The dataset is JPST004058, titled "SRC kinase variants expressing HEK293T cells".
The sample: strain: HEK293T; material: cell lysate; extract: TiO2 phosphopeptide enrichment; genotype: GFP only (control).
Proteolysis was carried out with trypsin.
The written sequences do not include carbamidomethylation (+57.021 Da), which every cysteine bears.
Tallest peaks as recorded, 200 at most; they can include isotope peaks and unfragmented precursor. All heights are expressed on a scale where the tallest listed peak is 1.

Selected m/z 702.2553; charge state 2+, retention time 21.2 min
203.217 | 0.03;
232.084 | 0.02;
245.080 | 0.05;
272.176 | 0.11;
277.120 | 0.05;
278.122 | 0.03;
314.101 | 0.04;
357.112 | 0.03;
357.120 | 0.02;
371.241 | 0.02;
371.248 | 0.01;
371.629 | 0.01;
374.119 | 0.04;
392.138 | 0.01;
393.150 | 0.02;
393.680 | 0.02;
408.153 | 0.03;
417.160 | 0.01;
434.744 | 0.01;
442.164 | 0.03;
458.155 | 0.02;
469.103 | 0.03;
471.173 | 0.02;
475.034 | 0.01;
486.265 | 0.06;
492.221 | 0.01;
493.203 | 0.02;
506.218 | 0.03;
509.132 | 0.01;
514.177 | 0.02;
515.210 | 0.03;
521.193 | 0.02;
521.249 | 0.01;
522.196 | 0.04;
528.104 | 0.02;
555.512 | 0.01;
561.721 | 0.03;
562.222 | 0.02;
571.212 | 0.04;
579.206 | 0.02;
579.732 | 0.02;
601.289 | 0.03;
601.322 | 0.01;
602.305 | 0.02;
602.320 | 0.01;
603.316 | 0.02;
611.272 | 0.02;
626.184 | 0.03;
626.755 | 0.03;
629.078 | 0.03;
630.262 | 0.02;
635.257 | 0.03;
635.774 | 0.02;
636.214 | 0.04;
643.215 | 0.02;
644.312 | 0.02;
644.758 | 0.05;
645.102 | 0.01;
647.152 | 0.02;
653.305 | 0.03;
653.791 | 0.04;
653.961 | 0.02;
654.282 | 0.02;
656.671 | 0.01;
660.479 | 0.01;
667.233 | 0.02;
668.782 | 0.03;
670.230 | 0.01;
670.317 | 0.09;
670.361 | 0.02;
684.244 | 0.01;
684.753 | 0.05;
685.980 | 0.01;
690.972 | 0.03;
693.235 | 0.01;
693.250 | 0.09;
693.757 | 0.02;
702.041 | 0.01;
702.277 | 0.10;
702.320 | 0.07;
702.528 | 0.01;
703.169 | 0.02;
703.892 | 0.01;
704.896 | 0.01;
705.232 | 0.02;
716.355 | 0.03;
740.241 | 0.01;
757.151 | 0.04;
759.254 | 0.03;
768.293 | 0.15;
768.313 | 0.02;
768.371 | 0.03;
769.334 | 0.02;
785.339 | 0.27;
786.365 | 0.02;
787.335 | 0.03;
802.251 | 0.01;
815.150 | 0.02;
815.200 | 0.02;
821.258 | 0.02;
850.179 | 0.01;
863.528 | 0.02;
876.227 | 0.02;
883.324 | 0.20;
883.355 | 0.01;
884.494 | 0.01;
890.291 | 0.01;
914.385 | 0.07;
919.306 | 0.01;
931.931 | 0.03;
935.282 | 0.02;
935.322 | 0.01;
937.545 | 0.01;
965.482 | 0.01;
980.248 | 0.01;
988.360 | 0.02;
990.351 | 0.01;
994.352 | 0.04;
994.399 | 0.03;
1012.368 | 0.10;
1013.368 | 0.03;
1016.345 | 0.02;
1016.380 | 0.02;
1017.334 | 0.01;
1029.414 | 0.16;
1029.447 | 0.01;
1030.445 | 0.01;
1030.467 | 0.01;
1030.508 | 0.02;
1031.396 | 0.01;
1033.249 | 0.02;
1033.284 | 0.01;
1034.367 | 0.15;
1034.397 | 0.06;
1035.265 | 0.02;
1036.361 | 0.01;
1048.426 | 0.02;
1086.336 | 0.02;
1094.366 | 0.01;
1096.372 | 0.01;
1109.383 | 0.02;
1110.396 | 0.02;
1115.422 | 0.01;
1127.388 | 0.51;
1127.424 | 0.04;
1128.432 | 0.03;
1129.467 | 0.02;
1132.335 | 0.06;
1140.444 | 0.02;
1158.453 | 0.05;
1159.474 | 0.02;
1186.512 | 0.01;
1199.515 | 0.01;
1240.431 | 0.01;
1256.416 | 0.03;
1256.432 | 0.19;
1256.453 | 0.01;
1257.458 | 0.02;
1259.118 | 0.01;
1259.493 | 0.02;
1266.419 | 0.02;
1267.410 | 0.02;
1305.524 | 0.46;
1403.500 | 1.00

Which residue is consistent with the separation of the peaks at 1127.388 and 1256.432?
Gap 129.044: glutamate (E), residue mass 129.043.

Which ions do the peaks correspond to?
y2 = 272.176 | y3 = 371.241 | y4 = 486.265 | y5 = 601.289 | y6 = 768.293 | y7 = 883.324 | y7++ = 442.164 | y8 = 1012.368 | y9 = 1127.388 | y10 = 1256.432 | b2 = 277.120 | b3 = 392.138 | b4 = 521.193 | b5 = 636.214 | b8 = 1033.249 | b9 = 1132.335 | y6-H3PO4 = 670.317 | y7-H3PO4 = 785.339 | y8-H3PO4 = 914.385 | y8-H2O = 994.352 | y9-H3PO4 = 1029.414 | y9-H2O = 1109.383 | y9-H3PO4++ = 515.210 | y10-H3PO4 = 1158.453 | y10-H3PO4++ = 579.732 | b6-H3PO4 = 705.232 | b8-H3PO4 = 935.282 | b9-H3PO4 = 1034.367 | precursor-H2O++ = 693.250 | precursor = 1403.500 | internal EDE = 374.119 | precursor-H2O++ 13C = 693.757 | y8 13C = 1013.368 | y9-H2O 13C = 1110.396

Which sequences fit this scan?
FEDEDS(ph)DDVPR (prob. 0.99)

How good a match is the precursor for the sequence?
m/z calculated: 702.2536. Resulting error: +2.5 ppm.

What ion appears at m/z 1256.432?
mz=1256.432; ion=y10; description=the last 10 residues (EDEDSDDVPR), charge 1+

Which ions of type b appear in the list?
b2, b3, b4, b5, b8 and b9.

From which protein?
RNA-binding protein 25 (RBM25, P49756), residues 698 to 708.